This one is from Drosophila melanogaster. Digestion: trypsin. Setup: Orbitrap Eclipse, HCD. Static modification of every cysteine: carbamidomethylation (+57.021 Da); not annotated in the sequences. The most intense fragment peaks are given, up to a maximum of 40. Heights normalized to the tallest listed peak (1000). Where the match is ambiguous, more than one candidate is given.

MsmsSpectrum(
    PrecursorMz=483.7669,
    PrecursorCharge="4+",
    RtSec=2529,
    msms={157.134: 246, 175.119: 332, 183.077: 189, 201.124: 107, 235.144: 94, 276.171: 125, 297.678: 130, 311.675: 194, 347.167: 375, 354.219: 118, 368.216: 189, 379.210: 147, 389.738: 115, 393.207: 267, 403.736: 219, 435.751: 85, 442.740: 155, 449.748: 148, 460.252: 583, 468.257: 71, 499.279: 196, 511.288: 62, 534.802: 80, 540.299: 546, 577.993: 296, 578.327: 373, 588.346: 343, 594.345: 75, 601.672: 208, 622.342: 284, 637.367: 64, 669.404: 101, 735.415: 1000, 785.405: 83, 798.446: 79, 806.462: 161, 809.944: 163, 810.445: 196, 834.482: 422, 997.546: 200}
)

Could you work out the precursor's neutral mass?
Multiplying (m/z − 1.00728) by 4 gives a neutral mass of 1931.038 Da.

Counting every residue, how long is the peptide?
Residue count: 17.

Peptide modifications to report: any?
Yes, namely acetylation on the N-terminus.

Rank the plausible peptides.
(+42.01)-SAISGRALHYVFKIGDR (prob. 99%)

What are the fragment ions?
y6 (735.415); y4 (460.252); y14^3+ (540.299); y7 (834.482); y3 (347.167); y15^3+ 13C (578.327); y5 (588.346); y1 (175.119); y15^3+ (577.993); y16^3+ (601.672); y8 (997.546); y8^2+ (499.279); y14^2+ 13C (810.445); b2-18 (183.077); y6^2+ (368.216); y14^2+ (809.944); FK internal (276.171); IS internal (201.124); b8 (798.446); b9^2+ (468.257); y13^3+ (511.288)